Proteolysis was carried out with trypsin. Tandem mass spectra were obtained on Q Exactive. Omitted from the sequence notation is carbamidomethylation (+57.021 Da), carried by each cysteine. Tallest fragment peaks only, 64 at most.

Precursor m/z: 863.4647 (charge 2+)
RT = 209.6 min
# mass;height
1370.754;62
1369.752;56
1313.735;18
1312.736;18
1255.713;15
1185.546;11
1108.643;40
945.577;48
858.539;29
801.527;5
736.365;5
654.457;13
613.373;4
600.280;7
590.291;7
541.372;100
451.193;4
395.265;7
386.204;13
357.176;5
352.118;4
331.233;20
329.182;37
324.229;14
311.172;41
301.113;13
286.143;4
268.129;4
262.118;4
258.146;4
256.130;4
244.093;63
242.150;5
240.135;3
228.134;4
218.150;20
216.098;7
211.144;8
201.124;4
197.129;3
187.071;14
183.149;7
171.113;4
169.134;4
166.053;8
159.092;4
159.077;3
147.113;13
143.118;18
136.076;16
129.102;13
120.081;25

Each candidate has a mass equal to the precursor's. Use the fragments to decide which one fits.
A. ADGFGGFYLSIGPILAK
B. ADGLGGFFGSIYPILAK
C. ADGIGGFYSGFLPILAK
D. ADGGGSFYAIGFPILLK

C, which is ADGIGGFYSGFLPILAK. Number of matched b and y ions: 7 for A, 12 for B, 16 for C and 4 for D.

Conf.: confident, 99%
Peaks accounted for:
120.081 imm. F
129.102 y1-H2O+
136.076 imm. Y
143.118 int. GI-CO
147.113 y1+
159.077 a2+
171.113 int. GI
183.149 int. LP-CO
187.071 b2+
201.124 y2-NH3+
211.144 int. LP
216.098 a3+
218.150 y2+
228.134 int. GIG
244.093 b3+
262.118 int. GGF
324.229 int. LPI
329.182 a4+
331.233 y3+
357.176 b4+
395.265 int. PILA
541.372 y5+
600.280 b7-H2O+
654.457 y6+
801.527 y7+
858.539 y8+
945.577 y9+
1108.643 y10+
1185.546 b12+
1255.713 y11+
1312.736 y12+
1313.735 y12+ isotope
1369.752 y13+
1370.754 y13+ isotope